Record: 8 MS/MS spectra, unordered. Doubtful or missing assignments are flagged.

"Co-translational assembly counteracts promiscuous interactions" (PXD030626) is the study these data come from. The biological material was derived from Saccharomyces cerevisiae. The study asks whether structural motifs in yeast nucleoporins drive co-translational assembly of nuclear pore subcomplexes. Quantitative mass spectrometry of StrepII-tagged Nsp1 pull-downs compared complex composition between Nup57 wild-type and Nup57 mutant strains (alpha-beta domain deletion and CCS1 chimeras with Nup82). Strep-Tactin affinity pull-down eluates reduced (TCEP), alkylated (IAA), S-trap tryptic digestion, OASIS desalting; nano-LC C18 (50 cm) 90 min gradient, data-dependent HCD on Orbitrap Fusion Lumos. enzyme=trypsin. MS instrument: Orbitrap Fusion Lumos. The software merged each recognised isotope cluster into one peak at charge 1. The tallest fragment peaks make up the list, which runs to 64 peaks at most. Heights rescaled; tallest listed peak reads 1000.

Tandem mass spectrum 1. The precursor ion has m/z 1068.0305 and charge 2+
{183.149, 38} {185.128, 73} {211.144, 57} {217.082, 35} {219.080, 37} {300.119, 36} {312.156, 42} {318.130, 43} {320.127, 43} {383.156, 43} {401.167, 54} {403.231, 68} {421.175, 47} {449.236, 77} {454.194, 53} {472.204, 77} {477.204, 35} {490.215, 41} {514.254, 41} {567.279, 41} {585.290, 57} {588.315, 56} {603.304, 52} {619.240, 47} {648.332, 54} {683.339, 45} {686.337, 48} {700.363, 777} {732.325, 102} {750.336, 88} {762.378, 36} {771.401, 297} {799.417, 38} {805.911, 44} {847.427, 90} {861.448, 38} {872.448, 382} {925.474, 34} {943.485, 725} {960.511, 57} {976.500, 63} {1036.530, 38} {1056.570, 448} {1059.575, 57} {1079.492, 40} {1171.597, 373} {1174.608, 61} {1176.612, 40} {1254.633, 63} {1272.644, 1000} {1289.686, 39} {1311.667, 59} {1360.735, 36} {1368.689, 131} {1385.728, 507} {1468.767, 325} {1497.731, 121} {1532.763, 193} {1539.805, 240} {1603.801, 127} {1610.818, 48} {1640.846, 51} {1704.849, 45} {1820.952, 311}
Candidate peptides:
1) ISETTAM[+15.9949]ITDIATAPAEIDR - firm
PTMs: oxidation on M7 | Backbone bonds with an ion: 13 of 19
What each peak is: 185.128 is internal-IA; 217.082 is internal-SE; 219.080 is internal-AM[+15.9949]; 300.119 is internal-SET-H2O; 312.156 is b3-H2O; 318.130 is internal-SET; 320.127 is internal-TAM[+15.9949]; 403.231 is y3; 421.175 is internal-TTAM[+15.9949]; 477.204 is internal-M[+15.9949]ITD; 514.254 is b5-H2O; 585.290 is b6-H2O; 603.304 is b6; 683.339 is y6-NH3; 686.337 is b7-CH4SO; 700.363 is y6; 732.325 is b7-H2O; 750.336 is b7; 771.401 is y7; 799.417 is b8-CH4SO; 872.448 is y8; 925.474 is y9-H2O; 943.485 is y9; 1056.570 is y10; 1079.492 is b10; 1171.597 is y11; 1254.633 is y12-H2O; 1272.644 is y12; 1385.728 is y13; 1468.767 is y14-CH4SO; 1532.763 is b15; 1539.805 is y15-CH4SO; 1603.801 is b16; 1640.846 is y16-CH4SO; 1704.849 is y16

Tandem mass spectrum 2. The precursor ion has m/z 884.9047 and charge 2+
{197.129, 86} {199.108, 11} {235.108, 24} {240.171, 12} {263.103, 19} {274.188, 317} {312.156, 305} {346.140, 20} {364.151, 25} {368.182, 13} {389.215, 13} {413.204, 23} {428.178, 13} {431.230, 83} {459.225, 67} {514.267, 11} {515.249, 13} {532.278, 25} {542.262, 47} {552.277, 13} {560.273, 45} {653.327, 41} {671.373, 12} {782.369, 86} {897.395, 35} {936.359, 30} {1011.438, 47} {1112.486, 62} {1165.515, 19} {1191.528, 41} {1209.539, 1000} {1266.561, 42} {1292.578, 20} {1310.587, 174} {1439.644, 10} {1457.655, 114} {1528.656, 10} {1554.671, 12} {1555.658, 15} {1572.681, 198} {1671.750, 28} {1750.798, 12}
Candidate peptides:
1) PVDFTPTNDETYDVR - firm
PTMs: none | Backbone bonds with an ion: 13 of 14
What each peak is: 197.129 is b2; 199.108 is internal-TP; 235.108 is internal-DF-CO; 263.103 is internal-DF; 274.188 is y2; 312.156 is b3; 346.140 is internal-DFT-H2O; 364.151 is internal-DFT; 389.215 is y3; 428.178 is internal-PTND; 431.230 is a4; 459.225 is b4; 532.278 is a5; 542.262 is b5-H2O; 552.277 is y4; 560.273 is b5; 653.327 is y5; 782.369 is y6; 897.395 is y7; 1011.438 is y8; 1112.486 is y9; 1191.528 is y10-H2O; 1209.539 is y10; 1292.578 is y11-H2O; 1310.587 is y11; 1439.644 is y12-H2O; 1457.655 is y12; 1554.671 is y13-H2O; 1555.658 is y13-NH3; 1572.681 is y13; 1671.750 is y14

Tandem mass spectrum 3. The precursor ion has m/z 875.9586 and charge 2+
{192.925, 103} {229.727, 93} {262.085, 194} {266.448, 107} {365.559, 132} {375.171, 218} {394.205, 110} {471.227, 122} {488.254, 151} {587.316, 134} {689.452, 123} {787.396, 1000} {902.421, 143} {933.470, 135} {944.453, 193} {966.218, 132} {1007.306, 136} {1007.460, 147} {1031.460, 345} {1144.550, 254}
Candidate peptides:
1) NM[+15.9949]IIVPEMIGSVVGIY - good
PTMs: oxidation on M2 | Backbone bonds with an ion: 5 of 15
What each peak is: 262.085 is b2; 375.171 is b3; 471.227 is b4-NH3; 488.254 is b4; 587.316 is b5; 944.453 is b8

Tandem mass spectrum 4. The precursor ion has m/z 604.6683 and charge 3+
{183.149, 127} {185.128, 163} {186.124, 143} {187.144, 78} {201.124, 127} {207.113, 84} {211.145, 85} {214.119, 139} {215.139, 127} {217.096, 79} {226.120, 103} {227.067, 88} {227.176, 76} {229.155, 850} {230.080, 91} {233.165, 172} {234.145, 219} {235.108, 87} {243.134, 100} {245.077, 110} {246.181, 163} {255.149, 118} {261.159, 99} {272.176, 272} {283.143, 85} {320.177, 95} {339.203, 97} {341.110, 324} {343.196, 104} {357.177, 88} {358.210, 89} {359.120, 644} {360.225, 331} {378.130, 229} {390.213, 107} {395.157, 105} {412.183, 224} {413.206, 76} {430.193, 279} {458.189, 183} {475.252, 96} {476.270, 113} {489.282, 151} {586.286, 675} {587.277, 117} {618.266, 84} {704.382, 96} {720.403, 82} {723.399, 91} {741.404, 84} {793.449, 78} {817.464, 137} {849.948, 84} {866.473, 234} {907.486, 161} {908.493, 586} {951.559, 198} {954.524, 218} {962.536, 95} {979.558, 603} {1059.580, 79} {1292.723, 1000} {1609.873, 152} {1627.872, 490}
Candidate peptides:
1) AIFSTPLQHIVELESK - good
PTMs: none | Backbone bonds with an ion: 7 of 15
What each peak is: 185.128 is b2; 234.145 is y2; 339.203 is internal-PLQ; 476.270 is y4; 704.382 is y6; 817.464 is y7; 954.524 is y8; 1292.723 is y11; 1627.872 is y14

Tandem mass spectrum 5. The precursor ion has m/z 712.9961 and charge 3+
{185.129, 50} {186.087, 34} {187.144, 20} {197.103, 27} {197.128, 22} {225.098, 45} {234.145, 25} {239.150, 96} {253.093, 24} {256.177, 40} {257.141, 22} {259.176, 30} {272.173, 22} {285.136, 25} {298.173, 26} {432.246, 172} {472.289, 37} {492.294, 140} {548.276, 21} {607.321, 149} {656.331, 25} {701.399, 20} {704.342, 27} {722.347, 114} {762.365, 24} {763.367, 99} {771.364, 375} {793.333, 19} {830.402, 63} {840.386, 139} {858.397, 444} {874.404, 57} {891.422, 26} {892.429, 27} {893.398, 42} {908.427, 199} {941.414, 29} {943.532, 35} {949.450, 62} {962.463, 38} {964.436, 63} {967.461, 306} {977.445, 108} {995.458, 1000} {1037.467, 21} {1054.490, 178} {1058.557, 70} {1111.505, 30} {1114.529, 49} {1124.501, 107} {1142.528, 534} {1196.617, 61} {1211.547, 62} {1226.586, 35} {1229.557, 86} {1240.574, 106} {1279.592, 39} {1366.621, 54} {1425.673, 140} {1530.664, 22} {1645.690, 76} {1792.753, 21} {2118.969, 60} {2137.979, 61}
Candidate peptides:
1) VRPESSDSHFSWDDFVAR - firm
PTMs: none | Backbone bonds with an ion: 11 of 17
What each peak is: 197.103 is internal-SH-CO; 225.098 is internal-SH; 239.150 is b2-NH3; 256.177 is b2; 257.141 is internal-HF-CO; 285.136 is internal-HF; 492.294 is y4; 607.321 is y5; 656.331 is b6; 704.342 is y6-H2O; 722.347 is y6; 771.364 is b7; 830.402 is a8; 840.386 is b8-H2O; 858.397 is b8; 908.427 is y7; 941.414 is y16 2+; 967.461 is a9; 977.445 is b9-H2O; 995.458 is b9; 1114.529 is a10; 1142.528 is b10; 1211.547 is b11-H2O; 1229.557 is b11; 1279.592 is y10; 1366.621 is y11; 1530.664 is b13; 1645.690 is b14; 1792.753 is b15

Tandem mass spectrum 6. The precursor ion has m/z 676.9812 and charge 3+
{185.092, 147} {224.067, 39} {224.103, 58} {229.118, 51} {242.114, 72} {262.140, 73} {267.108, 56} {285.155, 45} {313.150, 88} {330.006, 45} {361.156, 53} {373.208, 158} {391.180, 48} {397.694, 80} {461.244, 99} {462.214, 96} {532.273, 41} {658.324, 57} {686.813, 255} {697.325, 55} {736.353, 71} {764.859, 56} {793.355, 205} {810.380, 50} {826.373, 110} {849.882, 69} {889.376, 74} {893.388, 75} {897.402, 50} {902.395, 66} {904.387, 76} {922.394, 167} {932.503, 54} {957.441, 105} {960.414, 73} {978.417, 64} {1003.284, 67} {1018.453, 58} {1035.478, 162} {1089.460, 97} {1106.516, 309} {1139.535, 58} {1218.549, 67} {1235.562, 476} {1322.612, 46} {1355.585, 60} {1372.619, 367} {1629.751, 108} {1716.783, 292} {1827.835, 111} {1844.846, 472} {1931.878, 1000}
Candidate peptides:
1) PSGASTGVHEALEMRDEDK - firm
PTMs: none | Backbone bonds with an ion: 15 of 18
What each peak is: 185.092 is b2; 224.103 is b3-H2O; 242.114 is b3; 262.140 is y2; 267.108 is internal-HE; 285.155 is a4; 313.150 is b4; 391.180 is y3; 397.694 is b9 2+; 462.214 is b10 2+; 686.813 is y11 2+; 736.353 is y12 2+; 764.859 is y13 2+; 793.355 is y6; 904.387 is y7-H2O; 922.394 is y7; 957.441 is y18-H2O 2+; 1018.453 is y8-NH3; 1035.478 is y8; 1106.516 is y9; 1235.562 is y10; 1355.585 is y11-NH3; 1372.619 is y11; 1629.751 is y14; 1716.783 is y15; 1827.835 is y17-NH3; 1844.846 is y17; 1931.878 is y18

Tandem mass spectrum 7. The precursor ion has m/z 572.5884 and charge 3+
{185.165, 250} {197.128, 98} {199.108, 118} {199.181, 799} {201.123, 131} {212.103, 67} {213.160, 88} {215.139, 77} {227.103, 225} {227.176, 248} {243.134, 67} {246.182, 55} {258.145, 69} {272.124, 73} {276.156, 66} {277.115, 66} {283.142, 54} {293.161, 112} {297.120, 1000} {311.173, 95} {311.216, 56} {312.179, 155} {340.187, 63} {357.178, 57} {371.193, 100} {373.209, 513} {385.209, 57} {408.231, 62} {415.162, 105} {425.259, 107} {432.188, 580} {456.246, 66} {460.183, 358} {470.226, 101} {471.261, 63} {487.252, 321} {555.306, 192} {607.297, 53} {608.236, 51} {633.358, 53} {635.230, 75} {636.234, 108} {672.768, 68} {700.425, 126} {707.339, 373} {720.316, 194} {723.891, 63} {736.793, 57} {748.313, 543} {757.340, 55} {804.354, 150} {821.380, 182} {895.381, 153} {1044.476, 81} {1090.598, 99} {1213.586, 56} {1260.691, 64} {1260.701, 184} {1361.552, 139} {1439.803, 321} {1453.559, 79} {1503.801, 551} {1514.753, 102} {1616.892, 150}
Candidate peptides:
1) LIEPELFNGYNPEK and an iron(III) ion in place of three protons (+52.911 Da), position not fixed by the fragments - good
What each peak is: 199.181 is a2; 227.176 is b2; 258.145 is y2-H2O; 276.156 is y2; 340.187 is internal-IEP; 373.209 is y3; 432.188 is internal-GYNP; 470.226 is y4-NH3; 487.252 is y4; 635.230 is b5; 707.339 is y6; 720.316 is a6; 748.313 is b6; 804.354 is y7-NH3; 821.380 is y7; 895.381 is b7

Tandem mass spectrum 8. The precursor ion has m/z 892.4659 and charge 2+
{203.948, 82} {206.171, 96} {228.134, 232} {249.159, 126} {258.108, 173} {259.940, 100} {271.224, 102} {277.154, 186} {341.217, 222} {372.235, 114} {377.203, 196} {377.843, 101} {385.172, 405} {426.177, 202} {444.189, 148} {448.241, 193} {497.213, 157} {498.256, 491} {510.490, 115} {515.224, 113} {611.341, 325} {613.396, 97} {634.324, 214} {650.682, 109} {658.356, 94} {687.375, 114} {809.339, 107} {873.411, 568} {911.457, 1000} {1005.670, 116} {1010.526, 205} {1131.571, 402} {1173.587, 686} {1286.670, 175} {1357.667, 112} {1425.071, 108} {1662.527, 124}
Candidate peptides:
1) [+27.9949]-LDQLIYVPLPDENAR - tentative
What each peak is: 249.159 is internal-IY-CO; 277.154 is internal-IY; 385.172 is b3; 498.256 is b4; 611.341 is b5; 911.457 is y8; 1010.526 is y9; 1173.587 is y10; 1286.670 is y11